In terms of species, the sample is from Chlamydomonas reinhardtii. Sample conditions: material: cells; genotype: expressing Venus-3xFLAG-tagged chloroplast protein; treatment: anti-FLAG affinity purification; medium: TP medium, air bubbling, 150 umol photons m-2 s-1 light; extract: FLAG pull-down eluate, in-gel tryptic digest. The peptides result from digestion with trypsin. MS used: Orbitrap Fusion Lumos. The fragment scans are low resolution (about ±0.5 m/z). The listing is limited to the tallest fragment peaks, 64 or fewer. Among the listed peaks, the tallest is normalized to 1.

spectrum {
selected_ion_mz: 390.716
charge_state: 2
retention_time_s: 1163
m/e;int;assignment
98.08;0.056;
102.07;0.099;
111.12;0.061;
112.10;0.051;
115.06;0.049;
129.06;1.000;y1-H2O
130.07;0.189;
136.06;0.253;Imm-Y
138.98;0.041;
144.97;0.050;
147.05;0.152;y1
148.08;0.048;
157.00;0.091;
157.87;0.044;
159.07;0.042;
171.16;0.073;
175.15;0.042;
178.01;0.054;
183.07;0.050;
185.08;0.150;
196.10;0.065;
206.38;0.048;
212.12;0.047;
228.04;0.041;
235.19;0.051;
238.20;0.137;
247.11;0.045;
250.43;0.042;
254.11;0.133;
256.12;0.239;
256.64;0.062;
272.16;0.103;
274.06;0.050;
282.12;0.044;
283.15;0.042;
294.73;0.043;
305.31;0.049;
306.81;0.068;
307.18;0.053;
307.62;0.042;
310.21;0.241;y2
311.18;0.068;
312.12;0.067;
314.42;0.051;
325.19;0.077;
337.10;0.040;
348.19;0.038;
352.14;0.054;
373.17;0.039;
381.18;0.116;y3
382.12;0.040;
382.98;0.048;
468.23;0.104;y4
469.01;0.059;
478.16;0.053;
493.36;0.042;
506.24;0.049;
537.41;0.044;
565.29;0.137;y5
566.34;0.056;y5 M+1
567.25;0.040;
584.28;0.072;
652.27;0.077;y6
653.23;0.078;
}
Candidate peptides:
#1 KSPSAYK (99%)
Molecular formula: C35H57N9O11; Share of listed intensity explained: 38%; Backbone bonds with an ion: 6 of 6; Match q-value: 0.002; Observed mass: 779.417 Da; Order taken from the database: none